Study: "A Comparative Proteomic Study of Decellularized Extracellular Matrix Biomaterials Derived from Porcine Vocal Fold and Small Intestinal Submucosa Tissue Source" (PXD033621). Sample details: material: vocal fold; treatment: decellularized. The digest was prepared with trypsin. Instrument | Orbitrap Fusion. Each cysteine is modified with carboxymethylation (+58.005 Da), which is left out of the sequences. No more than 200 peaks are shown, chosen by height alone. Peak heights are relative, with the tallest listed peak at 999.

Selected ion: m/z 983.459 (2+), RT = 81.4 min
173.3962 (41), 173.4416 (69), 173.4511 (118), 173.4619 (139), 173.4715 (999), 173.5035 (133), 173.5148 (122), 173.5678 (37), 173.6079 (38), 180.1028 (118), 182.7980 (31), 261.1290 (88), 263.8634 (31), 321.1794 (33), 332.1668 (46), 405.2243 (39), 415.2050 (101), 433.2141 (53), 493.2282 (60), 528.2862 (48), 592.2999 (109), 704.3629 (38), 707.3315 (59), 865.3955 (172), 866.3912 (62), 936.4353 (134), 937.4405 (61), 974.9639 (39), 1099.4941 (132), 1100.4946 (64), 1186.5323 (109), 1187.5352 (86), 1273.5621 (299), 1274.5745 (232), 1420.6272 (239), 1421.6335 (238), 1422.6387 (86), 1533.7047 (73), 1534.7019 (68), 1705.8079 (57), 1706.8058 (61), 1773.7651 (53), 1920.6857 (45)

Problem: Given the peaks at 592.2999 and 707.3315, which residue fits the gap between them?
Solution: Gap 115.0316: aspartate (D), residue mass 115.0269.

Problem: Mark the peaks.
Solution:
321.1794: y3
493.2282: y5
592.2999: y6
707.3315: y7
865.3955: y9
936.4353: y10
1099.4941: y11
1186.5323: y12
1273.5621: y13
1420.6272: y14
1533.7047: y15
1705.8079: y17
261.1290: b2
332.1668: b3
433.2141: b4
415.2050: b4-H2O
528.2862: b5-H2O
974.9639: precursor-NH3^2+
866.3912: y9 iso1
937.4405: y10 iso1
1100.4946: y11 iso1
1187.5352: y12 iso1
1274.5745: y13 iso1
1421.6335: y14 iso1
1422.6387: y14 iso2
1534.7019: y15 iso1
1706.8058: y17 iso1

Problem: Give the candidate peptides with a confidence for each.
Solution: LM[Oxidation]ATLFSSYASADVGDSSK
Confidence: near certain, 99%
Close rivals: none